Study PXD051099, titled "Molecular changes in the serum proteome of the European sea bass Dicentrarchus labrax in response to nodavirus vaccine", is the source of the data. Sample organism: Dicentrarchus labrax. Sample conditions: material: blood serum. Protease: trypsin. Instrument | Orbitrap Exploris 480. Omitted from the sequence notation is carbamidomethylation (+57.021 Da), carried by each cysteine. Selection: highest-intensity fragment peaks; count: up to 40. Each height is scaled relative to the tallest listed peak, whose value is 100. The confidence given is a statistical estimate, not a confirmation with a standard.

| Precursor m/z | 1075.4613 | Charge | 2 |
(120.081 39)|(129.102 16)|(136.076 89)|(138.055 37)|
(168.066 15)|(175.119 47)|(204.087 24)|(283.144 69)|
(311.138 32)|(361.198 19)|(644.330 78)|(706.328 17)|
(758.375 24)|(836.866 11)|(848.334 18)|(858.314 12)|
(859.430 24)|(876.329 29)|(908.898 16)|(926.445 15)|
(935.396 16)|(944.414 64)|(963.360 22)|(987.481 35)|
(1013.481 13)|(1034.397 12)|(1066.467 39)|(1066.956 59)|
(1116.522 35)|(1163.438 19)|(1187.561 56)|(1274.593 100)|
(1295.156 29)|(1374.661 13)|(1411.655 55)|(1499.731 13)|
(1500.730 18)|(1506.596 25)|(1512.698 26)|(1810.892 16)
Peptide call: FDAGSCTHSAEQTNPWWR
Chance of being right: 99%
Other possibilities: -
Theoretical neutral mass: 2148.9072 Da; Error: +0.4 ppm; Backbone bonds with an ion: 14 of 17; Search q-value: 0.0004; Source protein: Fucose binding lectin (B5AXH0); Protein's organism: Dicentrarchus labrax; Observed mass: 2148.908 Da; Residues whose order the peaks leave open: F1-D2, G4-S5, P15-W16
Peak identities: y1 (175.119) | y2 (361.198) | y4 (644.330) | y5 (758.375) | y6 (859.430) | y7 (987.481) | y8 (1116.522) | y9 (1187.561) | y10 (1274.593) | y11 (1411.655) | y11^2 (706.328) | y12 (1512.698) | y13^2 (836.866) | y15^2 (908.898) | y16^2 (944.414) | b8 (876.329) | b9 (963.360) | b10 (1034.397) | b11 (1163.438) | b14 (1506.596) | b8-H2O (858.314) | a8 (848.334) | precursor-H2O^2 (1066.467) | precursor-NH3^2 (1066.956) | imm F (120.081)